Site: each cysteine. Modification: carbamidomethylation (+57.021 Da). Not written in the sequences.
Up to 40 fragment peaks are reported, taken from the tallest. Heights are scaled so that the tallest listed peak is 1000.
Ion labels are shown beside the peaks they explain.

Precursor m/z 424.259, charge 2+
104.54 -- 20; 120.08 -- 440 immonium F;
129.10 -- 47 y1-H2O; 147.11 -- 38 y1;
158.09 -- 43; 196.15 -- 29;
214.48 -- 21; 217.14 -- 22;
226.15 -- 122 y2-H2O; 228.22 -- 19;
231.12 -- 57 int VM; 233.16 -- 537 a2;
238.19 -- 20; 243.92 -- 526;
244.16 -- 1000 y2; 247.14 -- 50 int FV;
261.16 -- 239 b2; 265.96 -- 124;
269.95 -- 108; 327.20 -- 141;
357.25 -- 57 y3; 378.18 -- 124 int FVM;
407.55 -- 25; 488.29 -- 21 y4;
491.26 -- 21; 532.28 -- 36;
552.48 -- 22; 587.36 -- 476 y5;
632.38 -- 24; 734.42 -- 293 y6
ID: IFVMIPK [firm]
Modifications: none; Formula: C42H70N8O8S; Intensity explained: 74%; Bonds covered: 6 of 6; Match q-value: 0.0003; Source protein: RNA-binding protein 45 (RBM45, Q8IUH3); Protein positions: 123-129; Organism: Homo sapiens; Order not fixed by the main ion series: none

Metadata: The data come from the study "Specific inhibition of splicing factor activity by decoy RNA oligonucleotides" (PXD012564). Species of origin: Homo sapiens. Sample conditions: strain: HEK293; material: nuclear extract; extract: biotinylated RNA oligonucleotide pull-down. The proteins had been digested by trypsin. The instrument was Q Exactive. The software merged each recognised isotope cluster into one peak at charge 1.